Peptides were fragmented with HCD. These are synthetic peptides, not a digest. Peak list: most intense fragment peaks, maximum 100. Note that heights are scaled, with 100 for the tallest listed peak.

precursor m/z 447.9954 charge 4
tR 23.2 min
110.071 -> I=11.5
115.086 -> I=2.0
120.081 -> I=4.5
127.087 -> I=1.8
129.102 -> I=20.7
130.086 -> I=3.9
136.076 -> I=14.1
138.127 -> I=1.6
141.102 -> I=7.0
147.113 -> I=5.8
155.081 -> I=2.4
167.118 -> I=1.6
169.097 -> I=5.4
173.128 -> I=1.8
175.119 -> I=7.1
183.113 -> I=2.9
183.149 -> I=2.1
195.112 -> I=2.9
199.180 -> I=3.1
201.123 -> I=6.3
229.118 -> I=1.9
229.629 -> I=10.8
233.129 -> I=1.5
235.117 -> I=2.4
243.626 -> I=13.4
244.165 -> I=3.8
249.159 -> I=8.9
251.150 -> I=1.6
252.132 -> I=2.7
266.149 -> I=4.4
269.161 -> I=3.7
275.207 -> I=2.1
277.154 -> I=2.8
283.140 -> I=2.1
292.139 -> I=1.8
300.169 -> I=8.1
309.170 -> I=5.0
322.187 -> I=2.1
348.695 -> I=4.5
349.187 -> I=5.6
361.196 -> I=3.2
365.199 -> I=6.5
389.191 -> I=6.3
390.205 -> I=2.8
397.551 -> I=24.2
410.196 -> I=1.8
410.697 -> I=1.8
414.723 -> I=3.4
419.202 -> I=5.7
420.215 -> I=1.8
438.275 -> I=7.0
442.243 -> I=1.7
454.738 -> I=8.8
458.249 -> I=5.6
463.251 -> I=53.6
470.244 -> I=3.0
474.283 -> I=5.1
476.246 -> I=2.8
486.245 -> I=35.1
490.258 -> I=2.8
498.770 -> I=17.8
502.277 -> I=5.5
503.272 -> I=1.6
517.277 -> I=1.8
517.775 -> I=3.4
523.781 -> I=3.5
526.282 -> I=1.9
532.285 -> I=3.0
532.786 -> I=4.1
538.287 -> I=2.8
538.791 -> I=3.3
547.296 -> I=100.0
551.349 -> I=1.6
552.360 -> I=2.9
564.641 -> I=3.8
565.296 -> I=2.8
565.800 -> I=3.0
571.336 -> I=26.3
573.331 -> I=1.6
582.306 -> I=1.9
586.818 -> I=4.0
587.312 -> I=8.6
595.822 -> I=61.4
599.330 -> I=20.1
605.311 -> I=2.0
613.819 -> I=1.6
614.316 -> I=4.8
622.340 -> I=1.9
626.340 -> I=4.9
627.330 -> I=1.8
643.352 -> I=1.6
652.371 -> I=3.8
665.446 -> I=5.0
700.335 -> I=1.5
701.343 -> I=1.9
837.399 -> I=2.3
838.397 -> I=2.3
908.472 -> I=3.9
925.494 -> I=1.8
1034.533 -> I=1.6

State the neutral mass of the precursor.
Neutral mass = 4 × (m/z − 1.00728) = 1787.952 Da.

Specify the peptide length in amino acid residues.
It contains 18 residues.

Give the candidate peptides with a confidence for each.
PPGPHLPPAPGQPRGASR
Certainty: very high, 99%
Runners-up: none

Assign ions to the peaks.
y1 at 175.119 | y4 at 390.205 | y6^2 at 322.187 | y8^2 at 414.723 | y9 at 925.494 | y9^2 at 463.251 | y9^3 at 309.170 | y10^2 at 498.770 | y11^2 at 547.296 | y11^3 at 365.199 | y12^2 at 595.822 | y12^3 at 397.551 | y13^2 at 652.371 | y16^3 at 532.285 | y17^3 at 564.641 | b2 at 195.112 | b3 at 252.132 | b4 at 349.187 | b5 at 486.245 | b5^2 at 243.626 | b6 at 599.330 | b6^2 at 300.169 | b7^2 at 348.695 | y6-NH3 at 626.340 | y9-NH3 at 908.472 | y9-NH3^2 at 454.738 | y10-NH3^2 at 490.258 | y11-H2O^2 at 538.287 | y12-H2O^2 at 586.818 | y12-NH3^2 at 587.312 | b12-NH3^2 at 565.296 | b13-NH3^2 at 613.819 | a2 at 167.118 | a5 at 458.249 | a6 at 571.336 | PG-CO internal at 127.087 | PA-CO internal at 141.102 | PG internal at 155.081 | PA internal at 169.097 | PH internal at 235.117 | HL internal at 251.150 | PPA internal at 266.149 | PGQ internal at 283.140 | GPH internal at 292.139 | PGPH internal at 389.191 | PGPHL internal at 502.277 | immonium H at 110.071 | y11-H2O^2 iso1 at 538.791 | b12-NH3^2 iso1 at 565.800

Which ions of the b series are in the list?
b2, b3, b4, b5, b6 and b7.

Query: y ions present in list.
y1, y4, y6, y8, y9, y10, y11, y12, y13, y16 and y17.